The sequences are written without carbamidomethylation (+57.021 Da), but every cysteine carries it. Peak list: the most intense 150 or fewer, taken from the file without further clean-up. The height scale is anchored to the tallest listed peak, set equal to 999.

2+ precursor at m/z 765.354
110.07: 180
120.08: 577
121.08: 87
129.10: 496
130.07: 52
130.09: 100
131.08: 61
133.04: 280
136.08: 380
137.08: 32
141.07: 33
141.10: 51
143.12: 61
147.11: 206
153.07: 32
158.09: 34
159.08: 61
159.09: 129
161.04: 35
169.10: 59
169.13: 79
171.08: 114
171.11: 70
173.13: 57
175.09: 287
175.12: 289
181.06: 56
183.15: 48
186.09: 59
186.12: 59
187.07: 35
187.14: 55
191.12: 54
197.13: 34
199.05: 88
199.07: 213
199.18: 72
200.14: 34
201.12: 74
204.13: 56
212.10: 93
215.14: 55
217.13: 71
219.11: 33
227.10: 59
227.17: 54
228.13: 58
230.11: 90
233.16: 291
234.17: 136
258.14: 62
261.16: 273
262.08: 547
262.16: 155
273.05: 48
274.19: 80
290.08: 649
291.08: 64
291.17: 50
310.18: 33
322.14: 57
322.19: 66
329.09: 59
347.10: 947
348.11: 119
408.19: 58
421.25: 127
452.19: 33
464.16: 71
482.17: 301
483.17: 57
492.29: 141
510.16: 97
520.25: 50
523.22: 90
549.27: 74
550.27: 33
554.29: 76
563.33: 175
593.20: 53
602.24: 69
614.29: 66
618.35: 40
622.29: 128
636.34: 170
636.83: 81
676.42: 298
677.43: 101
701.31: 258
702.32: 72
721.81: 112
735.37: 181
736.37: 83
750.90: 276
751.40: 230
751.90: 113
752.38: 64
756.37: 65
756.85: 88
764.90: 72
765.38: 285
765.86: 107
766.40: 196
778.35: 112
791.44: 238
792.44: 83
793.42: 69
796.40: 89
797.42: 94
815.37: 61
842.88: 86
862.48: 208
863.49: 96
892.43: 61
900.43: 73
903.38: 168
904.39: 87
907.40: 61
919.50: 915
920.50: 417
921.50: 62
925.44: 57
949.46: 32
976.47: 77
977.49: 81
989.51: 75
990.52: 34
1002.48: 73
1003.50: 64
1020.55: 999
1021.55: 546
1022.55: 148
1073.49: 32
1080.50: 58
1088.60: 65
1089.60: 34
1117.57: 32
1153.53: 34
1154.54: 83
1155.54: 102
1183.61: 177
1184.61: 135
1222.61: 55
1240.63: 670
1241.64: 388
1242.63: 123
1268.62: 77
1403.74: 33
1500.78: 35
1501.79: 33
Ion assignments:
* 120.08 = imm(F)
* 121.08 = imm(F) iso1
* 131.08 = TG-CO internal
* 133.04 = a1
* 136.08 = imm(Y)
* 137.08 = imm(Y) iso1
* 141.07 = TG-H2O internal
* 158.09 = y1-NH3
* 159.08 = TG internal
* 175.12 = y1
* 187.07 = EG internal
* 191.12 = AF-CO internal
* 212.10 = TGA-H2O internal
* 219.11 = AF internal
* 230.11 = TGA internal
* 262.08 = a2
* 274.19 = y2
* 290.08 = b2
* 291.08 = b2 iso1
* 322.14 = GYT internal
* 329.09 = b3-H2O
* 347.10 = b3
* 348.11 = b3 iso1
* 421.25 = y3
* 482.17 = a4
* 483.17 = a4 iso1
* 492.29 = y4
* 510.16 = b4
* 563.33 = y5
* 593.20 = b5-H2O
* 676.42 = y6
* 677.43 = y6 iso1
* 756.85 = parent-NH3^2
* 791.44 = y7
* 792.44 = y7 iso1
* 862.48 = y8
* 863.49 = y8 iso1
* 919.50 = y9
* 920.50 = y9 iso1
* 921.50 = y9 iso2
* 1020.55 = y10
* 1021.55 = y10 iso1
* 1022.55 = y10 iso2
* 1183.61 = y11
* 1184.61 = y11 iso1
* 1222.61 = y12-H2O
* 1240.63 = y12
* 1241.64 = y12 iso1
Likeliest peptide: CEGYTGADLAAFVR
Estimated confidence: very high
Modifications: only the fixed ones; Elemental formula: C66H100N18O22S; Monoisotopic mass: 1528.6980 Da; Bonds covered: 12 of 13; Measured neutral mass: 1528.693 Da; Residues the ladder does not order: C1-E2

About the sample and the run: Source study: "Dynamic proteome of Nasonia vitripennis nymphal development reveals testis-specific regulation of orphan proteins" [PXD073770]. organism=Nasonia vitripennis. Proteolysis was carried out with trypsin. The mass spectrometer used for acquisition was Q Exactive HF.